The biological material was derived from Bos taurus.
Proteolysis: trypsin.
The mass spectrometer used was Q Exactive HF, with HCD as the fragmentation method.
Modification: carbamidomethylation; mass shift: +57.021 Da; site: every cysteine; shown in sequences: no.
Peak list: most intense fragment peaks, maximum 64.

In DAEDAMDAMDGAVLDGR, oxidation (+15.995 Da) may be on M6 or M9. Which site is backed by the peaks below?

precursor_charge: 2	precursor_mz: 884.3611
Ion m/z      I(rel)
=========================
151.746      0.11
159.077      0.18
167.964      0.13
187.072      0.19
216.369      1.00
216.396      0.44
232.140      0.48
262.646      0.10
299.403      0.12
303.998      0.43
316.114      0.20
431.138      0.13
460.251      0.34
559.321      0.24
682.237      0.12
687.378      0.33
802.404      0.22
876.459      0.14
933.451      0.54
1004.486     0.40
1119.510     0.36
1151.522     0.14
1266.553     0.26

The modified site is M6, giving DAEDAM(+15.99)DAMDGAVLDGR. M6 fits y9+ at 933.451, y10+ at 1004.486 and y11+ at 1119.510; the alternative, M9, fails to.

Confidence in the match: 99%
Peak assignments:
| m/z | ion |
|---|---|
| 933.451 | y9+ |
| 232.140 | y2+ |
| 1004.486 | y10+ |
| 1119.510 | y11+ |
| 460.251 | y4+ |
| 687.378 | y7+ |
| 1266.553 | y12+ |
| 559.321 | y5+ |
| 802.404 | y8+ |
| 316.114 | b3+ |
| 187.072 | b2+ |
| 159.077 | a2+ |
| 431.138 | b4+ |